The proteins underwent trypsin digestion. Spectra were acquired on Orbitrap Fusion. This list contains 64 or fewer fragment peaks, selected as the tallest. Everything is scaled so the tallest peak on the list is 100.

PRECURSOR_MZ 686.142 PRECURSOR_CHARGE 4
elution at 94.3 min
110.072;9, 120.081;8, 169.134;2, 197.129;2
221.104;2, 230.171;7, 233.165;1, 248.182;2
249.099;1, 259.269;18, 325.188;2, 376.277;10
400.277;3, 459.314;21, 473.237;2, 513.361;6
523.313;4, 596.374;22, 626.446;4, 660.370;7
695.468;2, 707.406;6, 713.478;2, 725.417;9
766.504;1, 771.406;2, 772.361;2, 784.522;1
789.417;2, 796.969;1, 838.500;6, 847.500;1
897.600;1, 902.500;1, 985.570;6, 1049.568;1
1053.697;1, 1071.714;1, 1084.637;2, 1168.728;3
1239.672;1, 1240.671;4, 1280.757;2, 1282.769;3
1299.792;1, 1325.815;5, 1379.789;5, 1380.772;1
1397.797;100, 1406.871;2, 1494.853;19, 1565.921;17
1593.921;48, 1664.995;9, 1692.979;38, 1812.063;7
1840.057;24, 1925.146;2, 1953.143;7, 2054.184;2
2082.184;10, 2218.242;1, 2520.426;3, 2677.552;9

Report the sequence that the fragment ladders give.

The precursor has m/z 686.142 and charge 4+, which gives a neutral mass of 2740.539 Da.

y ladder from the C-terminus, baseline water + proton = 19.018:
y1 376.277: +357.259 = K(+229.16)
y2 523.313: +147.036 = M(+15.99)
y3 660.370: +137.057 = H
y4 789.417: +129.047 = E
y5 902.500: +113.083 = L/I
y6 1049.568: +147.068 = F
The gap from the last y ion to the whole peptide (MH+) is 1691.98, which corresponds to a gap of unknown composition

b series read N-terminus first; origin at a proton (1.007):
b2 400.277: +399.270 = perhaps A + V, or G + L/I, after taking off the terminal +229.16 (order unknown)
b3 513.361: +113.084 = L/I
b4 626.446: +113.085 = L/I
b5 713.478: +87.032 = S
b6 784.522: +71.044 = A
b7 897.600: +113.078 = L/I
b8 1053.697: +156.097 = R
b9 1168.728: +115.031 = D
b10 1282.769: +114.041 = N
b11 1397.797: +115.028 = D
b12 1494.853: +97.056 = P
b13 1593.921: +99.068 = V
b14 1692.979: +99.058 = V
b15 1840.057: +147.078 = F
b16 1953.143: +113.086 = L/I
b17 2082.184: +129.041 = E
Last b ion to whole peptide (MH+, less water): 641.35 = a gap of unknown composition

Putting the steps together: <gap 399.270>LLSALRDNDPVVFLEHM[+15.9949]K[+229.1629]. This is not a full sequence. Each L may be isoleucine.

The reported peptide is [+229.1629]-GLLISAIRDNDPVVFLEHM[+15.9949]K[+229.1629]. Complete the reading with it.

- [+229.1629]-GL: calculated 399.268, observed 399.270
Peptide mass: 2740.535 Da (calculated).

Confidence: 0.99
Labelled peaks: 376.277 y1, 523.313 y2, 660.370 y3, 789.417 y4, 902.500 y5, 1049.568 y6, 400.277 b2, 513.361 b3, 626.446 b4, 713.478 b5, 784.522 b6, 897.600 b7, 1053.697 b8, 1168.728 b9, 1282.769 b10, 1397.797 b11, 1494.853 b12, 1593.921 b13, 1692.979 b14, 1840.057 b15, 1953.143 b16, 2082.184 b17, 459.314 y2-CH4SO, 596.374 y3-CH4SO, 725.417 y4-CH4SO, 771.406 y4-H2O, 838.500 y5-CH4SO, 985.570 y6-CH4SO, 1084.637 y7-CH4SO, 1280.757 y9-CH4SO, 695.468 b5-H2O, 766.504 b6-H2O, 1379.789 b11-H2O, 1380.772 b11-NH3, 1565.921 a13, 1664.995 a14, 1812.063 a15, 1925.146 a16, 2054.184 a17, 169.134 internal PV-CO, 197.129 internal PV, 110.072 immonium H, 120.081 immonium F, 230.171 cleaved tag